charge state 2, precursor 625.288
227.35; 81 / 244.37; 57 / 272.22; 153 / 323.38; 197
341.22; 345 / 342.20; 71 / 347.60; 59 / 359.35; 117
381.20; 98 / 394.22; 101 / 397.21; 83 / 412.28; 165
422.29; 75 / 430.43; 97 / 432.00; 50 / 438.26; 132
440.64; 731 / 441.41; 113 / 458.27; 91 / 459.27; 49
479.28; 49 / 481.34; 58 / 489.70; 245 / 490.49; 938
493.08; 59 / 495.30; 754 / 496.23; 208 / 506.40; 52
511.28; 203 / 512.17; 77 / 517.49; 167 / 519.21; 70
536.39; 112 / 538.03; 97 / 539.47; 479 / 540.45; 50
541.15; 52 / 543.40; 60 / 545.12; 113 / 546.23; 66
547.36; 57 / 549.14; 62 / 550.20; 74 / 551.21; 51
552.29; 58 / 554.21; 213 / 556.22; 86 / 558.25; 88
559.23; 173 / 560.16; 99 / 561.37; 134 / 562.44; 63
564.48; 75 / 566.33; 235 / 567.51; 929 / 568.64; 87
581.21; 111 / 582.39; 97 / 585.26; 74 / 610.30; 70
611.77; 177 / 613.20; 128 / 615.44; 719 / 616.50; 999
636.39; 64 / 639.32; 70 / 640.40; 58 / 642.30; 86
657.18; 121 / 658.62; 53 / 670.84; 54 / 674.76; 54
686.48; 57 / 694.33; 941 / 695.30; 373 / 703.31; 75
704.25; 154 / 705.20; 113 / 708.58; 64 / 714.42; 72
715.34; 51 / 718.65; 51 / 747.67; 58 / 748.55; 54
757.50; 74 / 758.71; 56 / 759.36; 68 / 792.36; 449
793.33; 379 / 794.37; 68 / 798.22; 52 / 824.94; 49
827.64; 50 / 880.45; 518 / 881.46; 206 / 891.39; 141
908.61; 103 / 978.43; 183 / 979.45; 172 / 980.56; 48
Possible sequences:
1) TAVSVAQGGHS[+79.9663]R, 99%
Mods: phosphorylation on S11
Molecular formula: C47H81N18O20P
Matched intensity: 49%
Observed mass: 1248.561 Da
Order taken from the database: T1-A2, A6-Q7, S11-R12
Explained peaks:
479.28: y3 +HS[+79.9663]R
536.39: y4 +G
792.36: y7 +AQG
891.39: y8 +V
978.43: y9 +S
539.47: y10²⁺ +V
272.22: b3 +TAV
359.35: b4 +S
458.27: b5 +V
657.18: b7 +AQ
714.42: b8 +G
908.61: b10 +GH
381.20: y3-H3PO4
438.26: y4-H3PO4
519.21: y4-NH3
495.30: y5-H3PO4
703.31: y6-H2O
704.25: y6-NH3
694.33: y7-H3PO4
880.45: y9-H3PO4
440.64: y9-H3PO4²⁺
341.22: b4-H2O
511.28: b6-H2O
639.32: b7-H2O
489.70: y9²⁺ or b11-H3PO4²⁺
616.50: parent-H2O²⁺
496.23: y5-H3PO4 iso1
512.17: b6-H2O iso1
695.30: y7-H3PO4 iso1
881.46: y9-H3PO4 iso1

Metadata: Organism of origin: Mus musculus. Conditions of this sample: strain: JAWS II; extract: TiO2 phosphopeptide enrichment. Source instrument: LTQ Orbitrap Elite. Fragment masses are of low resolution, good to about 0.5 m/z.